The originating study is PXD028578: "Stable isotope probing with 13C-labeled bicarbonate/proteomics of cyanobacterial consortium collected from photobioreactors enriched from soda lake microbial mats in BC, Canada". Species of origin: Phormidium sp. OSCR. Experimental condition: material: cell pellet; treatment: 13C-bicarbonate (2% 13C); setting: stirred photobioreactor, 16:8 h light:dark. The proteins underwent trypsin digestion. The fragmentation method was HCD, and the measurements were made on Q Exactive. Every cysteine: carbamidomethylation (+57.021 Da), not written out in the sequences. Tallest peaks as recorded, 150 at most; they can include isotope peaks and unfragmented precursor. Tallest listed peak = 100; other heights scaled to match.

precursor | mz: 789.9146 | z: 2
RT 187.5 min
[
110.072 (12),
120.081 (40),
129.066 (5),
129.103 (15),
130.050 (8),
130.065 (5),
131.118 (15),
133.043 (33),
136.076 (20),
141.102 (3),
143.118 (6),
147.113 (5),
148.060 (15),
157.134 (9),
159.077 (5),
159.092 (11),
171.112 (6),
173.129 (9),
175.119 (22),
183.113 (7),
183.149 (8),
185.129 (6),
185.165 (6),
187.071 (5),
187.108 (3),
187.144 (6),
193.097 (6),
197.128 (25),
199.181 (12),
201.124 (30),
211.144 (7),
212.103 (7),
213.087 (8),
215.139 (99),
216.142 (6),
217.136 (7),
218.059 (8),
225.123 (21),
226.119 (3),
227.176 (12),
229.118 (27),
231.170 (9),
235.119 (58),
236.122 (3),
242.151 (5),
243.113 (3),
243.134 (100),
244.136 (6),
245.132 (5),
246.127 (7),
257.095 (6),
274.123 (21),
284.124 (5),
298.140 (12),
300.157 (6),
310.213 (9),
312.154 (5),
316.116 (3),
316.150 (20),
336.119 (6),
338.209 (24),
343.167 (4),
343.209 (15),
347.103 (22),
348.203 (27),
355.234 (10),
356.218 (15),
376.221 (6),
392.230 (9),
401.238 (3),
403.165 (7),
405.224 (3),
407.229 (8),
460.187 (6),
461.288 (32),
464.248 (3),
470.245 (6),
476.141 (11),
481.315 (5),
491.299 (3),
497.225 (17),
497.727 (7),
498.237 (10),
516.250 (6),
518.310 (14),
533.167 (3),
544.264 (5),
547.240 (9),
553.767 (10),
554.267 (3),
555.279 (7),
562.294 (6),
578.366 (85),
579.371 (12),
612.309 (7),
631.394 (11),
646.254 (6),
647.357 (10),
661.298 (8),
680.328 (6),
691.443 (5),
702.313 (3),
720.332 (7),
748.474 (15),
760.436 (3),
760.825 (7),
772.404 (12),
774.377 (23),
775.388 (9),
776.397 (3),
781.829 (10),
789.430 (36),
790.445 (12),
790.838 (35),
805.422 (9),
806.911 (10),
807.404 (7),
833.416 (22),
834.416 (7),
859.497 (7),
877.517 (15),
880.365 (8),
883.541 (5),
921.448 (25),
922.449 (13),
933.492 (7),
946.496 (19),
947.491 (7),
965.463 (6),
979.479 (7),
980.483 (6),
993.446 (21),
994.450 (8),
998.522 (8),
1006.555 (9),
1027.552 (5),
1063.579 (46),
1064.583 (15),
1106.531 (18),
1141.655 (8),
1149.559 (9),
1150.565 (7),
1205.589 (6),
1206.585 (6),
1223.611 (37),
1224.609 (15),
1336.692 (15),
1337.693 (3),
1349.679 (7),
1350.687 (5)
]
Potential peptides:
1. ELLCGEEGLPHLIV: near certain
Modifications: only the fixed ones
Chemical formula: C70H115N17O22S
Theoretical neutral mass: 1577.8123 Da
Mass error: +1.5 ppm
Explained intensity: 39%
Backbone bonds with an ion: 9 of 13
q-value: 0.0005
Measured neutral mass: 1577.815 Da
Cleavage: one end was not made by the enzyme
Stretches of unproven order: E1-L2, G8-L9, H11-L12, I13-V14
Peak identities: 243.134 b(2); 215.139 a(2); 578.366 y(5); 1063.579 y(10); 1223.611 y(11); 133.043 Imm-C(cam); 461.288 internal-LPHL; 348.203 internal-LPH; 338.209 b(3)-18; 347.103 internal-CGE; 225.123 b(2)-18; 356.218 b(3); 1224.609 y(11) 13C; 1064.583 y(10) 13C; 1336.692 y(12); 748.474 y(7); 877.517 y(8); 110.072 Imm-H; 579.371 y(5) 13C; 498.237 b(4)-18; 1006.555 y(9); 231.170 y(2); 859.497 y(8)-18; 612.309 y(11)^2; 300.157 internal-EGL; 216.142 a(2) 13C; 460.187 internal-LCGE; 1206.585 y(11)-18 13C; 516.250 b(4); 244.136 b(2) 13C; 1205.589 y(11)-18; 481.315 y(4); 316.116 internal-GEE; 405.224 internal-GLPH; 1337.693 y(12) 13C; 702.313 b(6)